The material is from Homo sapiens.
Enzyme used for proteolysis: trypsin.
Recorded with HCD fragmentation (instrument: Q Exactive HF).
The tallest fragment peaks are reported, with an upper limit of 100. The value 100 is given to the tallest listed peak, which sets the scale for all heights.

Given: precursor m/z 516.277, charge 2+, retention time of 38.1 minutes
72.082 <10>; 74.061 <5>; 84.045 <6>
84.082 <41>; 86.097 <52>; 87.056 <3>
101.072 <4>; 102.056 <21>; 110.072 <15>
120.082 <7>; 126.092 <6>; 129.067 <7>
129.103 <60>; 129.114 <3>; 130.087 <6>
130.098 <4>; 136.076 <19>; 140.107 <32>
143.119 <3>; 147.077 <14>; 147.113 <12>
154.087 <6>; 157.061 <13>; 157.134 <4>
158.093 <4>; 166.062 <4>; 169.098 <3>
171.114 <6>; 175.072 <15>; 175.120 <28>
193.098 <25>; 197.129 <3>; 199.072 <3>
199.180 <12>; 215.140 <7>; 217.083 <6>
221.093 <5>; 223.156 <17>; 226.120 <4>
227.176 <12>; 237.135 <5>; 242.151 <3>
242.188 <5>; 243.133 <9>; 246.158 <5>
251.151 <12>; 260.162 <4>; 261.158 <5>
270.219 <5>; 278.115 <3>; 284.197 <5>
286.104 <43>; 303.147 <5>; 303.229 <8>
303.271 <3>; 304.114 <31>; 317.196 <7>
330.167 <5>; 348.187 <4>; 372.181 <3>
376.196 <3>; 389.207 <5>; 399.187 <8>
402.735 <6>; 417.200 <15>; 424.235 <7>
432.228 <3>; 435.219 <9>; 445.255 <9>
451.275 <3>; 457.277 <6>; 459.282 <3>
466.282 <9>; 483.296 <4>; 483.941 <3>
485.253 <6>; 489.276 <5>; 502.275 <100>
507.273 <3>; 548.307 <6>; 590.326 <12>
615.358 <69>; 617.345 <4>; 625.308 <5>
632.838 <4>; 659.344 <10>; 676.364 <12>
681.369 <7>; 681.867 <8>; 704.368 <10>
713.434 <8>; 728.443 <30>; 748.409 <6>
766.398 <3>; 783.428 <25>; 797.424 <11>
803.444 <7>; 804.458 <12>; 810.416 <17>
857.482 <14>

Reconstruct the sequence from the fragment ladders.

Precursor m/z 516.277, charge 2+, neutral mass 1030.539 Da.

y series, C-terminal residue first, counted from water plus a proton (19.018):
y1 175.120: +156.102 = R
y2 246.158: +71.038 = A
y3 317.196: +71.038 = A
y4 445.255: +128.059 = Q
y5 502.275: +57.020 = G
y6 615.358: +113.083 = L/I
y7 728.443: +113.085 = L/I
y8 857.482: +129.039 = E
From the last y ion to the whole peptide (MH+): 174.06 = perhaps A + C, or S + S (order unknown)

The b ions, taken from the N-terminus, build up from a proton (1.007):
b2 175.072: +174.065 = perhaps A + C, or S + S (order unknown)
b3 304.114: +129.042 = E
b4 417.200: +113.086 = L/I

Reading, N- to C-terminus: <gap 174.065>ELLGQAAR (unresolved stretches are given as masses). Read L as L or I.

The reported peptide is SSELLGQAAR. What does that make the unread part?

- SS: calculated 174.064, observed 174.065
Total: 1030.541 Da calculated, 1030.539 Da from the precursor.

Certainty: near certain
Matched peaks: 502.275 [y5] | 615.358 [y6] | 86.097 [imm L/I] | 286.104 [b3-H2O] | 304.114 [b3] | 728.443 [y7] | 175.120 [y1] | 102.056 [imm E] | 417.200 [b4] | 175.072 [b2] | 857.482 [y8] | 147.077 [a2] | 157.061 [b2-H2O] | 227.176 [internal-LL] | 199.180 [internal-LL-CO] | 445.255 [y4] | 243.133 [internal-EL] | 399.187 [b4-H2O] | 317.196 [y3] | 215.140 [internal-EL-CO] | 171.114 [internal-LG] | 84.045 [imm E-H2O] | 217.083 [internal-SE] | 485.253 [y5-NH3] | 389.207 [a4] | 246.158 [y2] | 330.167 [internal-SEL] | 284.197 [internal-LLG] | 158.093 [y1-NH3] | 101.072 [imm Q] | 129.114 [imm R] | 143.119 [internal-LG-CO] | 199.072 [internal-SE-H2O] | 507.273 [parent-H2O^2]